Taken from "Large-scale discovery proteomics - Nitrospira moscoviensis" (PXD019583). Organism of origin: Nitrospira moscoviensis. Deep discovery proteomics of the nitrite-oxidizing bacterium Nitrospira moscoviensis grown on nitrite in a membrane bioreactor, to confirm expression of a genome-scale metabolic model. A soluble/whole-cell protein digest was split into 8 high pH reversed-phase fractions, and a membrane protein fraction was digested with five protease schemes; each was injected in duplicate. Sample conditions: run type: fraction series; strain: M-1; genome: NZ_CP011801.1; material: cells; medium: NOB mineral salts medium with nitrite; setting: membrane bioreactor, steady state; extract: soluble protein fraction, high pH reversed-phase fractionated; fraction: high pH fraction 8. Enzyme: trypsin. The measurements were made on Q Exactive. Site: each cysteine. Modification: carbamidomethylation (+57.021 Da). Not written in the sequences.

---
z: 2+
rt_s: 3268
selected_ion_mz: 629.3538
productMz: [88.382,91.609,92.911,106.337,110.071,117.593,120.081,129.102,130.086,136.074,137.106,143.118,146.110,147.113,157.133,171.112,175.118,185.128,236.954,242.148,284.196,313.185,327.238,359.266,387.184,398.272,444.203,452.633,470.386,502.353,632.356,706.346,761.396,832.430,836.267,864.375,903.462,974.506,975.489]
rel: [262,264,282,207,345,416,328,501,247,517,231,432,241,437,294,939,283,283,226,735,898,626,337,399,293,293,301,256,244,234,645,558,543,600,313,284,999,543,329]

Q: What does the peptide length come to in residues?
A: 13 residues in total.

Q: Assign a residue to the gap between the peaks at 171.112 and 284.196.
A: The spacing of 113.084 matches leucine or isoleucine (L/I), whose residue mass is 113.084.

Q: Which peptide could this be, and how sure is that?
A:
1. LGLAAAETGDLVK, very strong, 99%

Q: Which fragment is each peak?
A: 129.102 (y(1)-H2O) | 130.086 (y(1)-NH3) | 143.118 (a(2)) | 147.113 (y(1)) | 157.133 (LA-CO internal) | 171.112 (b(2)) | 185.128 (LA internal) | 242.148 (GLA internal) | 284.196 (b(3)) | 313.185 (GLAA internal) | 359.266 (y(3)) | 387.184 (TGDL internal) | 632.356 (y(6)) | 761.396 (y(7)) | 832.430 (y(8)) | 903.462 (y(9)) | 974.506 (y(10))